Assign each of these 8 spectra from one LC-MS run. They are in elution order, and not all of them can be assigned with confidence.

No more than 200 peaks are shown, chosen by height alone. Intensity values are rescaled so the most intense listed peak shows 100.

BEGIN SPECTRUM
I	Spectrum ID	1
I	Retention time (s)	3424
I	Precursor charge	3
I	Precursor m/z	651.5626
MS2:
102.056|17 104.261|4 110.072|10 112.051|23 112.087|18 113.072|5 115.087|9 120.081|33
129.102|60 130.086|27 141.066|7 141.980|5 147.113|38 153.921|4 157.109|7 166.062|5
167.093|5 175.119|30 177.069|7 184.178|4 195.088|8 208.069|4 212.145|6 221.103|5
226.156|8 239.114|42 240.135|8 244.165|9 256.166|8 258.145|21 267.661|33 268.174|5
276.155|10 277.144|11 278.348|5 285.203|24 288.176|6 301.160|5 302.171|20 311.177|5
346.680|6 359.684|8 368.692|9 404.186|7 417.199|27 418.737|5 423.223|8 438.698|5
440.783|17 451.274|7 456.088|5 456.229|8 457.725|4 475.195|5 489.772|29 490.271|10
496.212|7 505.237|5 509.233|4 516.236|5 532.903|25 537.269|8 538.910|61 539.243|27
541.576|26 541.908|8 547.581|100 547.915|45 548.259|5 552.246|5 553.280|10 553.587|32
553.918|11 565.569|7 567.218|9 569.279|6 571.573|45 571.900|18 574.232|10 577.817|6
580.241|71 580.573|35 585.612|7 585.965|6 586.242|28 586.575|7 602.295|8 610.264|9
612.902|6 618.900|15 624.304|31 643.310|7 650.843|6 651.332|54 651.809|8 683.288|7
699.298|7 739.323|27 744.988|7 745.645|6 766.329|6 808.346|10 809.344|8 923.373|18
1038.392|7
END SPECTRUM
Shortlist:
  RKPS[Phospho]TS[Phospho]DDS[Phospho]DSNFEK (0.50)
  RKPS[Phospho]T[Phospho]SDDS[Phospho]DSNFEK (0.25)
  RKPST[Phospho]S[Phospho]DDS[Phospho]DSNFEK (0.20)
Protein match: DNA topoisomerase 2-alpha (TOP2A, P11388)
Peak identities (first sequence): 102.056 = imm. E, 112.087 = imm. R-NH3, 120.081 = imm. F, 129.102 = y1-H2O, 130.086 = y1-NH3, 147.113 = y1, 258.145 = y2-H2O, 268.174 = b2-NH3, 276.155 = y2, 285.203 = b2, 423.223 = y3, 451.274 = b4-H3PO4, 475.195 = b8-H3PO4^2, 537.269 = y4, 618.900 = precursor-H3PO4^3, 624.304 = y5, 739.323 = y6, 808.346 = y7-H3PO4, 809.344 = y7-H3PO4 M+1, 923.373 = y8-H3PO4, 1038.392 = y9-H3PO4

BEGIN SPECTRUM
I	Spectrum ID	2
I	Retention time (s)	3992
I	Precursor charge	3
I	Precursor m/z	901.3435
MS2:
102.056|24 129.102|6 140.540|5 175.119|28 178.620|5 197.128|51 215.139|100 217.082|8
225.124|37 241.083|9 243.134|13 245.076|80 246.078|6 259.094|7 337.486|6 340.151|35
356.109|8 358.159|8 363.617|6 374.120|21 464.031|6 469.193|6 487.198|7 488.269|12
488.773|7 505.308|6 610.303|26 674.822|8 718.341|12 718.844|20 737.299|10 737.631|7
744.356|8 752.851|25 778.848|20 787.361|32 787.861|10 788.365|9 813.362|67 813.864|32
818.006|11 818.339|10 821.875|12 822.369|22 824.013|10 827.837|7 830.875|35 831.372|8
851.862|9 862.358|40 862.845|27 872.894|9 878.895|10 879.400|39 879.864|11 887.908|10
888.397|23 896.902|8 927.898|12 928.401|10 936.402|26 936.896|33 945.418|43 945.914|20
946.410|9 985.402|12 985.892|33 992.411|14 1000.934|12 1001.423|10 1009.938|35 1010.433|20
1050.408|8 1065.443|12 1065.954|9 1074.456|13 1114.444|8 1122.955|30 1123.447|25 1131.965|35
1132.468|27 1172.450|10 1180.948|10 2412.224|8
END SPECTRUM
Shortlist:
  ELDEEDNS[Phospho]SS[Phospho]SEEDRESTAQKR at M+1 (0.45)
  ELDEEDNSS[Phospho]S[Phospho]SEEDRESTAQKR at M+1 (0.45)
Protein match: Formin-binding protein 4 (FNBP4, Q8N3X1)
Peak identities (first sequence): 102.056 = a1, 175.119 = y1, 215.139 = a2, 225.124 = b2-H2O, 243.134 = b2, 340.151 = b3-H2O, 356.109 = internal DEE-H2O, 358.159 = b3, 374.120 = internal DEE, 469.193 = b4-H2O, 487.198 = b4, 488.269 = y8^2, 488.773 = y8^2 M+1, 610.303 = y10^2, 674.822 = y11^2, 718.341 = y12^2, 718.844 = y12^2 M+1, 752.851 = y13-H3PO4^2, 879.864 = y15-H3PO4^2, 936.896 = y16-H3PO4^2, 985.892 = y16^2, 1172.450 = y19^2, 1180.948 = y20-H3PO4^2

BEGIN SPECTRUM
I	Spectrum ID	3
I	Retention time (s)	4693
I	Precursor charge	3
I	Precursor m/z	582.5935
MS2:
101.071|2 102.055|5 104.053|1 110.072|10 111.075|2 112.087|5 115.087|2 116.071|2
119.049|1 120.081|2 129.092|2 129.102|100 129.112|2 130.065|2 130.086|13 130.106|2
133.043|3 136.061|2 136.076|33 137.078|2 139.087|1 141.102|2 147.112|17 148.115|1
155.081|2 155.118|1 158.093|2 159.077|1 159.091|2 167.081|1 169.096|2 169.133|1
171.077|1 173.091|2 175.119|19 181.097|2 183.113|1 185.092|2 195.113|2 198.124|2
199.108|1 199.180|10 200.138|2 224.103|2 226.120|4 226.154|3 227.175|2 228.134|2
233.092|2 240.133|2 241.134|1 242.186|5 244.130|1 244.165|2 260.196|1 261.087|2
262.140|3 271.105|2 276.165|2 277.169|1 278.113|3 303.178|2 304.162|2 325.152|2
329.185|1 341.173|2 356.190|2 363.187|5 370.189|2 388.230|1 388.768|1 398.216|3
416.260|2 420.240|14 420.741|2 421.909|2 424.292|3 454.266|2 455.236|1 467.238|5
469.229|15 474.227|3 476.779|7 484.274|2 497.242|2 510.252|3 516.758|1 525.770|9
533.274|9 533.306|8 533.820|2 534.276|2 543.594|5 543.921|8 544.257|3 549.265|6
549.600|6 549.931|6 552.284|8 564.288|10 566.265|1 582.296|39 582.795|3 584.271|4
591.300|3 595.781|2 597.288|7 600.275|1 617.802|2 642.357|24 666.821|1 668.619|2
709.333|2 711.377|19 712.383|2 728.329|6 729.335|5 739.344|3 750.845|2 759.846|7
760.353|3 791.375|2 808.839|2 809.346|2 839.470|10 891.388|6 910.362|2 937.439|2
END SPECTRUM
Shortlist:
  KTS[Phospho]NSQKYMSFTDK at M+1 (0.50)
  KTSNS[Phospho]QKYMSFTDK at M+1 (0.30)
  KT[Phospho]SNSQKYMSFTDK at M+1 (0.15)
Protein match: Serine/threonine-protein kinase PAK 1 (PAK1, Q13153)
Peak identities (first sequence): 101.071 = imm. Q, 104.053 = imm. M, 120.081 = imm. F, 129.102 = y1-H2O, 130.086 = y1-NH3, 136.076 = imm. Y, 137.078 = imm. Y M+1, 147.112 = y1, 148.115 = y1 M+1, 173.091 = y3-H2O^2, 244.130 = y2-H2O, 262.140 = y2, 363.187 = y3, 510.252 = y4, 597.288 = y5, 617.802 = y10^2, 709.333 = y12-H3PO4^2, 728.329 = y6, 729.335 = y6 M+1, 750.845 = b13-H3PO4^2, 759.846 = y13-H3PO4^2, 760.353 = y13-H3PO4^2 M+1, 808.839 = y13^2, 809.346 = y13^2 M+1, 891.388 = y7

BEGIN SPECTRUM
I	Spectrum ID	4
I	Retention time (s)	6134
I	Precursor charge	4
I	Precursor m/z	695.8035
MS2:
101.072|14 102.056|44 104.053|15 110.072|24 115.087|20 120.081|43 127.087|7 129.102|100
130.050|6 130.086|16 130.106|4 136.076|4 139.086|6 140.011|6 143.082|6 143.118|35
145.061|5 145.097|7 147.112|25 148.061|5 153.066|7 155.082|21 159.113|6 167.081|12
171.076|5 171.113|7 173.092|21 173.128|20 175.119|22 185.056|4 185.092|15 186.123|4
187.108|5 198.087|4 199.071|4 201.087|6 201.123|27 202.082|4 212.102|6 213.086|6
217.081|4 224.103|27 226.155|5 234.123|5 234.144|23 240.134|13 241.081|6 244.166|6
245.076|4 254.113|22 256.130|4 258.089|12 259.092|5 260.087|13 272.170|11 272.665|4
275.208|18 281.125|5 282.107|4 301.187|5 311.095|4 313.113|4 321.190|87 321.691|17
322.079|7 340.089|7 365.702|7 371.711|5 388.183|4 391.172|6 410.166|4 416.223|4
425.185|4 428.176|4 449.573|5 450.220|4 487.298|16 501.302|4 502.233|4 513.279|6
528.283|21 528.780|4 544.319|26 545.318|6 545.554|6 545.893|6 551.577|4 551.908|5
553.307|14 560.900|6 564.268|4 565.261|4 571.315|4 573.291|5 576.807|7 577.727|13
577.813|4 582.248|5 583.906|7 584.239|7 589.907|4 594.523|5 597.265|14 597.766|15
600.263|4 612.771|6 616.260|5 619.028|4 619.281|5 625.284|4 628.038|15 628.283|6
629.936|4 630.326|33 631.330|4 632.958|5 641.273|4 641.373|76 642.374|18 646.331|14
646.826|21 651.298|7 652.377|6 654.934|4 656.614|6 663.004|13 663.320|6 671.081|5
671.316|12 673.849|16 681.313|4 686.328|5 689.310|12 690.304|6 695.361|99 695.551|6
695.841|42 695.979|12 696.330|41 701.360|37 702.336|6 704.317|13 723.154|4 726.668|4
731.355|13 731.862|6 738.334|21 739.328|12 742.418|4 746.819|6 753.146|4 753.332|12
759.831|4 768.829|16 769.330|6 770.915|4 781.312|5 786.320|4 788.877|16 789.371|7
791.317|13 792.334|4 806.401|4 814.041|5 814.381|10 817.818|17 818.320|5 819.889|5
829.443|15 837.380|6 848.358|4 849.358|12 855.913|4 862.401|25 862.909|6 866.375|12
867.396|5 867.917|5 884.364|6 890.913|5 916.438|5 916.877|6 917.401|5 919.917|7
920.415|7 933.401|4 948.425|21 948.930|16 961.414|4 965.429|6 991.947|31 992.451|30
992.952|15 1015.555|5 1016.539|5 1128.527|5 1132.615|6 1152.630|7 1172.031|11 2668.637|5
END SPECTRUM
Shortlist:
  ATS[Phospho]PSSSVSGDFDDGHHSVSTPGPSRK at M+1 (0.90)
Protein match: Protein polybromo-1 (PBRM1, Q86U86)
Peak identities: 110.072 = imm. H, 120.081 = imm. F, 129.102 = y1-H2O, 130.086 = y1-NH3, 130.106 = y1-H2O M+1, 145.097 = a2, 147.112 = y1, 155.082 = b2-H2O, 173.092 = b2, 256.130 = internal TPG, 260.087 = internal SGD, 272.665 = y5^2, 321.190 = y6^2, 321.691 = y6^2 M+1, 322.079 = b3-H2O, 340.089 = b3, 371.711 = y7^2, 449.573 = y13^3, 487.298 = y4, 544.319 = y5, 545.318 = y5 M+1, 576.807 = y11^2, 600.263 = b7-H3PO4, 641.373 = y6, 642.374 = y6 M+1, 673.849 = y13^2, 695.551 = precursor^4, 731.355 = y14^2, 731.862 = y14^2 M+1, 742.418 = y7, 788.877 = y15^2, 814.041 = y24^3, 814.381 = y24^3 M+1, 829.443 = y8, 862.401 = y16^2, 862.909 = y16^2 M+1, 919.917 = y17^2, 920.415 = y17^2 M+1, 948.425 = y18^2, 948.930 = y18^2 M+1, 991.947 = y19^2, 992.451 = y19^2 M+1, 992.952 = y19^2 M+2, 1015.555 = y10, 1128.527 = y22^2, 1172.031 = y23^2

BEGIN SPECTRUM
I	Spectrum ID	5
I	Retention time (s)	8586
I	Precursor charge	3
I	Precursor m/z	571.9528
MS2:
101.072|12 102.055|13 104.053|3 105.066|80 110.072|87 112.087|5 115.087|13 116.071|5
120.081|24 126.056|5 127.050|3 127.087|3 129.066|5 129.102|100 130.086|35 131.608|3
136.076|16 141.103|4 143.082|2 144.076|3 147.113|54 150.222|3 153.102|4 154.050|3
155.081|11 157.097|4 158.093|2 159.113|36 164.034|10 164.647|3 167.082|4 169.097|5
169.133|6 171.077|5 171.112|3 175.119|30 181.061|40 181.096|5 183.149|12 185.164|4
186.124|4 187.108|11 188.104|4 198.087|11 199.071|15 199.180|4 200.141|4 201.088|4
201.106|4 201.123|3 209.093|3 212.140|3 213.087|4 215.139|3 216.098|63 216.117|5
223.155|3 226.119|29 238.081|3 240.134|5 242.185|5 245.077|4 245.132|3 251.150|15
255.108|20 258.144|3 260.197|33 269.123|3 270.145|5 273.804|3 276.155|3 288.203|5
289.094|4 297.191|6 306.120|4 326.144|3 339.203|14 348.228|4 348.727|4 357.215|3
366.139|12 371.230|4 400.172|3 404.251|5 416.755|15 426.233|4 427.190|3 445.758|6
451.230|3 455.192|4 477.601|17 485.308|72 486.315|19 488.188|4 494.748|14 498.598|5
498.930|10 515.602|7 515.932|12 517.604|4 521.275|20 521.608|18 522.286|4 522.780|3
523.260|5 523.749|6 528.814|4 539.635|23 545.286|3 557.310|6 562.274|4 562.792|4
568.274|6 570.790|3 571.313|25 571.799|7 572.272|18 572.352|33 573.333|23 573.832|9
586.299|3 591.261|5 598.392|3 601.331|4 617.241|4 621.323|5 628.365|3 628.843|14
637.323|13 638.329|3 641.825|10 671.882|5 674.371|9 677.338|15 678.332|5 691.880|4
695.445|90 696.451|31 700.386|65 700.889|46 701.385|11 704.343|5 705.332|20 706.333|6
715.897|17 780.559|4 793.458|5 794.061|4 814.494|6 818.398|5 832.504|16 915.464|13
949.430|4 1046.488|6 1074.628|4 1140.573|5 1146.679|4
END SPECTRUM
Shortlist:
  SQGS[Phospho]QAELHPLPQLK at M+1 (0.99)
Protein match: Serine/threonine-protein phosphatase 2A 56 kDa regulatory subunit alpha isoform (PPP2R5A, Q15172)
Peak identities: 101.072 = imm. Q, 102.055 = imm. E, 110.072 = imm. H, 129.102 = y1-H2O, 130.086 = y1-NH3, 147.113 = y1, 188.104 = a2, 198.087 = b2-H2O, 199.071 = b2-NH3, 201.088 = internal AE, 216.098 = b2, 223.155 = internal LH-CO, 226.119 = internal PQ, 242.185 = y2-H2O, 251.150 = internal LH, 255.108 = b3-H2O, 260.197 = y2, 339.203 = internal LPQ, 348.228 = y6^2, 348.727 = y6^2 M+1, 371.230 = y3-NH3, 416.755 = y7^2, 451.230 = internal AELH, 485.308 = y4, 486.315 = y4 M+1, 528.814 = y9-H2O^2, 598.392 = y5, 628.365 = y11-H2O^2, 671.882 = y12-H3PO4^2, 678.332 = b13-H3PO4^2, 695.445 = y6, 696.451 = y6 M+1, 700.386 = y13-H3PO4^2, 700.889 = y13-H3PO4^2 M+1, 701.385 = y13-H3PO4^2 M+2, 832.504 = y7, 1074.628 = y9

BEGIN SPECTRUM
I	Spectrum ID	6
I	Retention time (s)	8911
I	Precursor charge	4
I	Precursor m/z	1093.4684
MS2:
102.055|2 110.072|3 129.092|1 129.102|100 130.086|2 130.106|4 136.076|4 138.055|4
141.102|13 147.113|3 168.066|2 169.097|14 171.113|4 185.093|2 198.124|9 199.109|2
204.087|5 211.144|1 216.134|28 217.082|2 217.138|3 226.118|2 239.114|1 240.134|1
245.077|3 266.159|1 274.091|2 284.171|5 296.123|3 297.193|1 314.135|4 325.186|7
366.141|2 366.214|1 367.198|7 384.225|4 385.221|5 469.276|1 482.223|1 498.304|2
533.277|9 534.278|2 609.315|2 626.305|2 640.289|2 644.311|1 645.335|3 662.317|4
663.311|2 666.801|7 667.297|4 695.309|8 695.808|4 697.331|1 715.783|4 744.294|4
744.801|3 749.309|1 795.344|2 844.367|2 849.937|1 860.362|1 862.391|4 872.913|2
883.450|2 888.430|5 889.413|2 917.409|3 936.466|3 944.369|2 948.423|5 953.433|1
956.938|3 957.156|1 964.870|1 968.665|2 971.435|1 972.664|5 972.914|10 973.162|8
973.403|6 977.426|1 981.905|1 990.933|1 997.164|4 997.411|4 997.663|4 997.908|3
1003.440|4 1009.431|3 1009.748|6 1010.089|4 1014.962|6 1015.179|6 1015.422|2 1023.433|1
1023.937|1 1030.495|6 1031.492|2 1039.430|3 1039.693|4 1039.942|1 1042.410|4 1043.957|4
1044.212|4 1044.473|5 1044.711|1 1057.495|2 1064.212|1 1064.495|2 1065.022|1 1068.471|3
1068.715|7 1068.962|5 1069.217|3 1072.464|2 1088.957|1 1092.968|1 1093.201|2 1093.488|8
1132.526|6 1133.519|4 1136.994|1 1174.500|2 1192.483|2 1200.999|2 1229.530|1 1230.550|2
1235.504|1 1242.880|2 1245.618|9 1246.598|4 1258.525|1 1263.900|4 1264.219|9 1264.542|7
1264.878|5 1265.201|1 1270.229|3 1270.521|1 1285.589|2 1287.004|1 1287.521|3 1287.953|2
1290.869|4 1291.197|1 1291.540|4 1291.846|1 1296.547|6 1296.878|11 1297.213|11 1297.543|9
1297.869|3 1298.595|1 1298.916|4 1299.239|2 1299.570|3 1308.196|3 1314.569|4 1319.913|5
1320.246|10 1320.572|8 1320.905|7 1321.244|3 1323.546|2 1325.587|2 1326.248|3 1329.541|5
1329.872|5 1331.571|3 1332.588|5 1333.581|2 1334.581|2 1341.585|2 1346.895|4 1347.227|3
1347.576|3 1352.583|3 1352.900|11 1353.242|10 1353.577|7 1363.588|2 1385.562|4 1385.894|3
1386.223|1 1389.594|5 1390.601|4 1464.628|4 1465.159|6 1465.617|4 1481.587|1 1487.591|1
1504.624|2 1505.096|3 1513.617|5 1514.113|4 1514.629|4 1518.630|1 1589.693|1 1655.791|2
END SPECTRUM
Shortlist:
  SKPAPSESAGYGIPLKDGDEKT[Phospho]DEEAEGPYS[Phospho]DNEM[Oxidation]LTHK at M+2 (0.85)
Protein match: Receptor expression-enhancing protein 3 (REEP3, Q6NUK4)
Peak identities: 102.055 = imm. E, 110.072 = imm. H, 129.102 = y1-H2O, 130.086 = y1-NH3, 130.106 = y1-H2O M+1, 136.076 = imm. Y, 147.113 = y1, 198.124 = b2-H2O, 199.109 = b2-NH3, 216.134 = b2, 217.138 = b2 M+1, 266.159 = y2-H2O, 284.171 = y2, 296.123 = internal PSE-H2O, 297.193 = internal KPA, 314.135 = internal PSE, 366.214 = b4-H2O, 367.198 = b4-NH3, 384.225 = b4, 385.221 = y3, 482.223 = internal PAPSE, 498.304 = y4, 645.335 = y5, 663.311 = b14-NH3^2, 666.801 = y11-H3PO4^2, 667.297 = y11-H3PO4^2 M+1, 695.309 = y12-H3PO4^2, 695.808 = y12-H3PO4^2 M+1, 715.783 = y11^2, 744.294 = y12^2, 744.801 = y12^2 M+1, 795.344 = y14-H3PO4^2, 849.937 = b17^2, 888.430 = y7, 964.870 = y16-NH3^2, 981.905 = y17-H3PO4^2, 1003.440 = y8, 1009.748 = y25^3, 1010.089 = y25^3 M+1, 1057.495 = b11-H2O, 1068.471 = precursor-H3PO4^4, 1068.715 = precursor-H3PO4^4 M+1, 1068.962 = precursor-H3PO4^4 M+2, 1069.217 = precursor-H3PO4^4 M+3, 1072.464 = y9-H3PO4, 1092.968 = precursor^4, 1132.526 = b12, 1200.999 = y20-H3PO4^2, 1245.618 = b13, 1287.004 = y22-H3PO4^2, 1332.588 = y11-H3PO4, 1333.581 = y11-H3PO4 M+1, 1334.581 = y11-H3PO4 M+2, 1341.585 = b25^2, 1352.900 = y36^3, 1353.242 = y36^3 M+1, 1353.577 = y36^3 M+2, 1389.594 = y12-H3PO4, 1390.601 = y12-H3PO4 M+1, 1487.591 = y12, 1505.096 = y25-H2O^2, 1513.617 = y26-H3PO4^2, 1514.113 = y26-H3PO4^2 M+1, 1518.630 = y13-H3PO4, 1589.693 = y14-H3PO4

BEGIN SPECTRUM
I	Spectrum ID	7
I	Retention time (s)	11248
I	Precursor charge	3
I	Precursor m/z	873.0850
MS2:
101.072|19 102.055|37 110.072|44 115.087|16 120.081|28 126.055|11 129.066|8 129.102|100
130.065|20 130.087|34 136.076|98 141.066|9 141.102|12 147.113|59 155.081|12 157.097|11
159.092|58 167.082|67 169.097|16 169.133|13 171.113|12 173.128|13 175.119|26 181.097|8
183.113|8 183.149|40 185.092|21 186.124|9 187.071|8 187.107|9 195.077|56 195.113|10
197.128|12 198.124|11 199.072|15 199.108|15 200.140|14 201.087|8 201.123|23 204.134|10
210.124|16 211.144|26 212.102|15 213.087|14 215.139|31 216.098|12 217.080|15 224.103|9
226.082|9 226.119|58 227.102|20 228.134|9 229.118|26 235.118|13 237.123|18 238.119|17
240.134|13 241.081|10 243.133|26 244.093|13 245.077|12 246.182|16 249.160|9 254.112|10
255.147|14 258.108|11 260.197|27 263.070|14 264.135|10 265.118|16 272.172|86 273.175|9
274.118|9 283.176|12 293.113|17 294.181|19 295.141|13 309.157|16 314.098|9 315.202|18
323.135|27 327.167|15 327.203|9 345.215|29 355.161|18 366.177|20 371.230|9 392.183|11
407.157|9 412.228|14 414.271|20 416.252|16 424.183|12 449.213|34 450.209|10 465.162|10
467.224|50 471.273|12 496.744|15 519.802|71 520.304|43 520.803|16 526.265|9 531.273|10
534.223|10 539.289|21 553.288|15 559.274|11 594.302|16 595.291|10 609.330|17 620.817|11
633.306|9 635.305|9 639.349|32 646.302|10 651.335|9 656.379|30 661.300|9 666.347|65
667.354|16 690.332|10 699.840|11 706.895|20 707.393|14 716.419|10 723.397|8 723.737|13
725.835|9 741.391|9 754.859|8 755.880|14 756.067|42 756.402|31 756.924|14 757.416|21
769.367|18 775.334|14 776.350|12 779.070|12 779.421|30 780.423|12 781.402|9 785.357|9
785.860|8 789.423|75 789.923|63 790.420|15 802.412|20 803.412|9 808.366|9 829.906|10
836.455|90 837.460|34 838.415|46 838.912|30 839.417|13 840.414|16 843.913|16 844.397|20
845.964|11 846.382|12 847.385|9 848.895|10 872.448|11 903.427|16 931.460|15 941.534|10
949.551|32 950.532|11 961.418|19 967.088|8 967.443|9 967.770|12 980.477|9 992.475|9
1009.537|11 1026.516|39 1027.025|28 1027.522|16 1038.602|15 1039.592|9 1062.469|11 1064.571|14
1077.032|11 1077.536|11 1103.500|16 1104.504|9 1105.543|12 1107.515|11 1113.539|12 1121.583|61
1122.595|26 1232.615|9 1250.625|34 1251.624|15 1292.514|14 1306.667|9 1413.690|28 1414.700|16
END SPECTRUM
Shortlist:
  AS[Phospho]PQTPGKENIYEGDLGLGGYELK at M+1 (0.85)
  ASPQT[Phospho]PGKENIYEGDLGLGGYELK at M+1 (0.10)
Protein match: Sodium/hydrogen exchanger 9 (SLC9A9, Q8IVB4)
Peak identities (first sequence): 101.072 = imm. Q, 102.055 = imm. E, 129.102 = y1-H2O, 130.087 = y1-NH3, 136.076 = imm. Y, 141.066 = b2-H3PO4, 147.113 = y1, 228.134 = internal GLG, 238.119 = b3-H3PO4, 260.197 = y2, 283.176 = internal PGK, 309.157 = internal PQT-H2O, 327.167 = internal PQT, 366.177 = b4-H3PO4, 371.230 = y3-H2O, 407.157 = internal GGYE, 424.183 = b8^2, 465.162 = internal YEGD, 467.224 = b5-H3PO4, 496.744 = b10-H3PO4^2, 526.265 = internal PGKEN, 553.288 = b11-H3PO4^2, 609.330 = y5, 639.349 = internal PGKENI, 666.347 = y6, 667.354 = y6 M+1, 779.421 = y7, 780.423 = y7 M+1, 785.357 = b15-H3PO4^2, 785.860 = b15-H3PO4^2 M+1, 836.455 = y8, 837.460 = y8 M+1, 967.443 = b18-NH3^2, 992.475 = b10-H3PO4, 1026.516 = y19^2, 1027.025 = y19^2 M+1, 1027.522 = y19^2 M+2, 1064.571 = y10, 1077.032 = y20^2, 1077.536 = y20^2 M+1, 1121.583 = y11, 1122.595 = y11 M+1, 1232.615 = y12-H2O, 1250.625 = y12, 1251.624 = y12 M+1, 1413.690 = y13, 1414.700 = y13 M+1

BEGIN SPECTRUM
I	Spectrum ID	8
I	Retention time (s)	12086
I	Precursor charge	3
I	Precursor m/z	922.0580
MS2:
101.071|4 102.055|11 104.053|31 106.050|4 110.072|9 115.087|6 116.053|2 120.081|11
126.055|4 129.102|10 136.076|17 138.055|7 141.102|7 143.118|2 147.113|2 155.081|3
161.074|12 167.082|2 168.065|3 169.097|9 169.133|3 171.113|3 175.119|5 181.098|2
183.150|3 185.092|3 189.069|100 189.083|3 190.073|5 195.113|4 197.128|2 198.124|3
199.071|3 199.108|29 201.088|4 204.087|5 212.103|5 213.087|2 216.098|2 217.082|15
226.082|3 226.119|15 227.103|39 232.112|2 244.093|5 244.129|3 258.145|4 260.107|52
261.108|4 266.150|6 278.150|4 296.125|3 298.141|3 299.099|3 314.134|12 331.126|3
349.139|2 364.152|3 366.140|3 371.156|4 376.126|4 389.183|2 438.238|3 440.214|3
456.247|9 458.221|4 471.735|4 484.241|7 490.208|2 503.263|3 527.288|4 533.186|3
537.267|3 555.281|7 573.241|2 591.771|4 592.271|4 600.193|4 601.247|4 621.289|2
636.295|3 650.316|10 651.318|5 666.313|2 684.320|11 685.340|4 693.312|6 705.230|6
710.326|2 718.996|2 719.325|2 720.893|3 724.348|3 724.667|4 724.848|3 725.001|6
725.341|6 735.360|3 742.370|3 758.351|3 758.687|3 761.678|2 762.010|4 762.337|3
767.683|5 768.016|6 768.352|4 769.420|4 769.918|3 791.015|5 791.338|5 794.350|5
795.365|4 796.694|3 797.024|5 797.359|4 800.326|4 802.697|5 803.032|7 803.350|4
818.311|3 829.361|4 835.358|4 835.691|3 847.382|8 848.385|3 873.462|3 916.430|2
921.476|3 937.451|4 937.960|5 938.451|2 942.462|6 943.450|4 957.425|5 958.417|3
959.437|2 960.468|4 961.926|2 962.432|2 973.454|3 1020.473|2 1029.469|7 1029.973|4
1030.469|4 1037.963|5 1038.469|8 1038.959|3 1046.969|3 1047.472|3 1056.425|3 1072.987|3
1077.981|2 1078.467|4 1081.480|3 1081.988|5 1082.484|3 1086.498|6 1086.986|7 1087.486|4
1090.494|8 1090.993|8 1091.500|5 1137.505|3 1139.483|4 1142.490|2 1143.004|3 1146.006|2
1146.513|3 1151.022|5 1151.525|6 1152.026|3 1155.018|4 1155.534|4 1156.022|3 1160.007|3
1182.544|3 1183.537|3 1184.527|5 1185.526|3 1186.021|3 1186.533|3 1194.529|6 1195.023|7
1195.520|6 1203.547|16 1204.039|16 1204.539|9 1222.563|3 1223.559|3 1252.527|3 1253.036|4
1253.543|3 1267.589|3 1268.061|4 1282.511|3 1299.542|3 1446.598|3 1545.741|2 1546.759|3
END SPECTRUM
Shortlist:
  MGAPESGLAEYLFDKHTLGDS[Phospho]DNES at M+1 (0.40)
  MGAPESGLAEYLFDKHT[Phospho]LGDSDNES at M+1 (0.10)
  MGAPESGLAEYLFDKHTLGDSDNES[Phospho] at M+1 (0.05)
Peak identities (first sequence): 102.055 = imm. E, 104.053 = imm. M, 106.050 = y1, 110.072 = imm. H, 120.081 = imm. F, 136.076 = imm. Y, 161.074 = a2, 189.069 = b2, 190.073 = b2 M+1, 217.082 = y2-H2O, 226.119 = internal GAP, 232.112 = a3, 258.145 = internal SGL, 260.107 = b3, 261.108 = b3 M+1, 296.125 = internal PES-H2O, 298.141 = internal APE, 314.134 = internal PES, 331.126 = y3-H2O, 349.139 = y3, 364.152 = internal AEY, 371.156 = internal PESG, 484.241 = internal PESGL, 533.186 = y5-H3PO4, 555.281 = internal PESGLA, 573.241 = b6, 705.230 = y7-H3PO4, 818.311 = y8-H3PO4, 835.358 = y22^3, 835.691 = y22^3 M+1, 961.926 = y17-H3PO4^2, 962.432 = y17-H3PO4^2 M+1, 1046.969 = y19-H3PO4^2, 1047.472 = y19-H3PO4^2 M+1, 1056.425 = y10-H3PO4, 1090.494 = y20-H3PO4^2, 1090.993 = y20-H3PO4^2 M+1, 1091.500 = y20-H3PO4^2 M+2, 1139.483 = y20^2, 1155.018 = y21-H3PO4^2, 1184.527 = y11-H3PO4, 1185.526 = y11-H3PO4 M+1, 1186.533 = y11-H3PO4 M+2, 1203.547 = y22-H3PO4^2, 1204.039 = y22-H3PO4^2 M+1, 1204.539 = y22-H3PO4^2 M+2, 1252.527 = y22^2, 1253.036 = y22^2 M+1, 1253.543 = y22^2 M+2, 1282.511 = y11, 1299.542 = y12-H3PO4

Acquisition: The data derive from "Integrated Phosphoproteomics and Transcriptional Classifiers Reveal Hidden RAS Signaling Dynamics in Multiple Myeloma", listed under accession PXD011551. The sample was obtained from Homo sapiens. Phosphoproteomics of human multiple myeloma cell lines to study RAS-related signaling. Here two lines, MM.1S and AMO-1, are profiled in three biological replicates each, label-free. Digestion: trypsin. MS2 spectra: HCD, acquired on Q Exactive Plus.